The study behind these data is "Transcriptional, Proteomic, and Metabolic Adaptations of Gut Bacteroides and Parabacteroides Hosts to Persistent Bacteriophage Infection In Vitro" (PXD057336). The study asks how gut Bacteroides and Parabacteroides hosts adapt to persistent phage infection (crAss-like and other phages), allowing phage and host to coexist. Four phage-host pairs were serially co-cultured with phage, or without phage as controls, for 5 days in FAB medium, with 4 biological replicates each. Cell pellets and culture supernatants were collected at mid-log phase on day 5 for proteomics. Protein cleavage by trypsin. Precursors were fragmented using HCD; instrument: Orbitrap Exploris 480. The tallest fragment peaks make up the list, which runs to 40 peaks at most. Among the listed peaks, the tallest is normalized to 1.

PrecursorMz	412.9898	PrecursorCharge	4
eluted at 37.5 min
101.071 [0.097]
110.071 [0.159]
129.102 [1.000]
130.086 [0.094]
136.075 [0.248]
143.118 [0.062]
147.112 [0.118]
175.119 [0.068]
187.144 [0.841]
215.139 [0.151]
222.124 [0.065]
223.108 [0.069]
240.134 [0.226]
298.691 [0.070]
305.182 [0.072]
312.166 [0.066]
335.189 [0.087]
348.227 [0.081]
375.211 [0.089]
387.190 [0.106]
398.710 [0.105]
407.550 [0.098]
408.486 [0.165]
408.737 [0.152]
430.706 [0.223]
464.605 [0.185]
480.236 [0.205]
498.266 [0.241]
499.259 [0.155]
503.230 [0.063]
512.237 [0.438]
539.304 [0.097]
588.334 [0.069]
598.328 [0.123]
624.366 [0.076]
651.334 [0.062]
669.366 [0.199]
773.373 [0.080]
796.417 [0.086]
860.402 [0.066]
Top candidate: EKPLKGEVVAVGHGTK (probable)
Modified residues: none | Calculated mass: 1647.9308 Da | Precursor mass error: -0.4 ppm | Residues the ladder does not order: E1-K2, P3-K5, G6-V9, G12-H13, G14-T15
Annotation: 129.102: y1-H2O, 240.134: b2-H2O, 669.366: y7, 464.605: y14 3+, 408.486: prec-H2O 4+, 110.071: immonium H, 499.259: y5, 408.737: prec-NH3 4+, 598.328: y6, 147.112: y1, 130.086: y1-NH3, 335.189: y7 2+, 624.366: internal PLKGEV, 305.182: y3, 298.691: b5 2+